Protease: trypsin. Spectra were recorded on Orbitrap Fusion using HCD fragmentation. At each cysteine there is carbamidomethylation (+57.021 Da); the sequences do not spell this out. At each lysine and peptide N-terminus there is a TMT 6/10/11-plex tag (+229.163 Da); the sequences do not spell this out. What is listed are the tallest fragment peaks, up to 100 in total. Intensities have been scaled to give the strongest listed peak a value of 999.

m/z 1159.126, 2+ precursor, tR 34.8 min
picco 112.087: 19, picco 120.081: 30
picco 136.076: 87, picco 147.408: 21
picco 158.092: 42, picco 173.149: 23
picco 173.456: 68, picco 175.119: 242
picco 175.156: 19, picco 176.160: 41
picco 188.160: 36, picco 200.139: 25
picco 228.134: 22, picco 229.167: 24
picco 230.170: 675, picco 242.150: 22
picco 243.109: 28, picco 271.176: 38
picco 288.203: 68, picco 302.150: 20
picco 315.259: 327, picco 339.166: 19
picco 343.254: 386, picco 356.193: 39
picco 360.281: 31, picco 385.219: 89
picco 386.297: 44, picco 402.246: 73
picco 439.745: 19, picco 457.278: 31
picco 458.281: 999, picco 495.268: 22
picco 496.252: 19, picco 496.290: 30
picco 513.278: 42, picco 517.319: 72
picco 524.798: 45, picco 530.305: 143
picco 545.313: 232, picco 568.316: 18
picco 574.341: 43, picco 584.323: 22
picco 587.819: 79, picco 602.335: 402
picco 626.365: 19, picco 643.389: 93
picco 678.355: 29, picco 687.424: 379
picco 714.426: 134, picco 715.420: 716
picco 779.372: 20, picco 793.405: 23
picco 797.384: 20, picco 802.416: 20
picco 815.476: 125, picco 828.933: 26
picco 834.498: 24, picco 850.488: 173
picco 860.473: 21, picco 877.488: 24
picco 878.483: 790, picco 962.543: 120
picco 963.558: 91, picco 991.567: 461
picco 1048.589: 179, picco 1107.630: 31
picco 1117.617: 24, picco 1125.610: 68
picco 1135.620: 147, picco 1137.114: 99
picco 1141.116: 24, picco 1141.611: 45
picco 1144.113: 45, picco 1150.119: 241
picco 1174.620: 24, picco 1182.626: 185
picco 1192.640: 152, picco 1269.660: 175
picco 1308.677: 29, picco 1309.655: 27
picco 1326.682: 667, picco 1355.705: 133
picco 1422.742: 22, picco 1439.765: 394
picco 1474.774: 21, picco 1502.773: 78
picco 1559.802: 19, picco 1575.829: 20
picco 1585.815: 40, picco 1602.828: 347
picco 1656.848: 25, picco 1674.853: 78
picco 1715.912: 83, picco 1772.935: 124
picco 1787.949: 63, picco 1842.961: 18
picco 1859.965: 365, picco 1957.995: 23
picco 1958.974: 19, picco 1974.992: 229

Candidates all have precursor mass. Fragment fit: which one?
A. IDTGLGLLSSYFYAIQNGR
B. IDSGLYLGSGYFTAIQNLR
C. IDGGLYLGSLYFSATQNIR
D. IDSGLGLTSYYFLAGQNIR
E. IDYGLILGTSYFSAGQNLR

The answer is B.

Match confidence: 99%
Peak labels: 175.12 [y1], 288.20 [y2], 402.25 [y3], 530.31 [y4], 643.39 [y5], 714.43 [y6], 815.48 [y7], 962.54 [y8], 1125.61 [y9], 1182.63 [y10], 1269.66 [y11], 1326.68 [y12], 1439.77 [y13], 1602.83 [y14], 1715.91 [y15], 1772.94 [y16], 1859.97 [y17], 1974.99 [y18], 343.25 [b1], 458.28 [b2], 545.31 [b3], 602.34 [b4], 715.42 [b5], 878.48 [b6], 991.57 [b7], 1048.59 [b8], 1135.62 [b9], 1192.64 [b10], 1355.71 [b11], 1502.77 [b12], 1674.85 [b14], 1787.95 [b15], 158.09 [y1-NH3], 271.18 [y2-NH3], 385.22 [y3-NH3], 513.28 [y4-NH3], 626.37 [y5-NH3], 1308.68 [y12-H2O], 1309.66 [y12-NH3], 1422.74 [y13-NH3], 793.41 [y14-NH3++], 584.32 [b4-H2O], 860.47 [b6-H2O], 1117.62 [b9-H2O], 1585.82 [b13-H2O], 1656.85 [b14-H2O], 315.26 [a1], 517.32 [a3], 574.34 [a4], 687.42 [a5], 850.49 [a6], 1107.63 [a9], 1474.77 [a12], 1150.12 [p-H2O++], 200.14 [internal NL-CO], 228.13 [internal NL], 242.15 [internal IQ], 243.11 [internal QN], 356.19 [internal IQN], 112.09 [Imm-R-NH3], 120.08 [Imm-F], 136.08 [Imm-Y], 230.17 [cleaved tag]